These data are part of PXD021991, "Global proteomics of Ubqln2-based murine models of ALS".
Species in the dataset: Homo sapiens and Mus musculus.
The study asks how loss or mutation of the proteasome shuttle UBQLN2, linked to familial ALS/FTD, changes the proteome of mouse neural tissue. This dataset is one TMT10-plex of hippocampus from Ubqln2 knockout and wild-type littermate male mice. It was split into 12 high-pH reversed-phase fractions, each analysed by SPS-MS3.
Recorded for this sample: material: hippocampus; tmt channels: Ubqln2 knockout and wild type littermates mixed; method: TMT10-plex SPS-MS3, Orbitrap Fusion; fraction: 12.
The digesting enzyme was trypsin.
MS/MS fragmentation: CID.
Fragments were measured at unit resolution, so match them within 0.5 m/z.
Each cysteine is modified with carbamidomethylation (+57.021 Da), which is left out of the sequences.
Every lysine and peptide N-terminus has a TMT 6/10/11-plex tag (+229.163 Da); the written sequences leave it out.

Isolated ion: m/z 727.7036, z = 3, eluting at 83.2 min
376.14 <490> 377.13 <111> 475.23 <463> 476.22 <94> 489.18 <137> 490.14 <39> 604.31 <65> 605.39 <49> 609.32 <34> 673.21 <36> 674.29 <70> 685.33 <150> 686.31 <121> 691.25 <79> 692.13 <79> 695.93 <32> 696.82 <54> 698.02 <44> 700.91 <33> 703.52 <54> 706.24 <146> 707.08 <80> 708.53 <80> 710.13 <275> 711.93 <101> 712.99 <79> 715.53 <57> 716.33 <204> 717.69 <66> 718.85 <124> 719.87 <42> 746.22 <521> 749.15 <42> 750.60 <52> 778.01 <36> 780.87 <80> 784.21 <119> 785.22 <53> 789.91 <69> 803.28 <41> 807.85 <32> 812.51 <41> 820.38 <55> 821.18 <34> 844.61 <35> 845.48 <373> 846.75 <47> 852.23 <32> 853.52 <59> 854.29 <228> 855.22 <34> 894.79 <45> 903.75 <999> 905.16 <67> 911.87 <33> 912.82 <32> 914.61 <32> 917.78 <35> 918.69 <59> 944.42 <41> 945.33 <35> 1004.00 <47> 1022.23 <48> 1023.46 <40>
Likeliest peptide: CVPVVCDSSQESEVK
Match probability: 99%
Elemental formula: C85[13C]8H155N21[15N]2O32S2
Precursor mass error: +1.4 ppm
Bond coverage: 9 of 14
Order not shown by the fragments: C1-V2, P3-V4, D7-Q10
Labelled peaks: 903.75 = b14^2, 746.22 = b11^2, 376.14 = y1, 475.23 = y2, 854.29 = b13^2, 685.33 = b4, 489.18 = b2, 784.21 = b5, 377.13 = y1 13C, 476.22 = y2 13C, 691.25 = y4, 674.29 = y4-NH3, 604.31 = y3, 820.38 = y5, 785.22 = b5 13C, 944.42 = b6, 803.28 = y5-NH3, 490.14 = b2 13C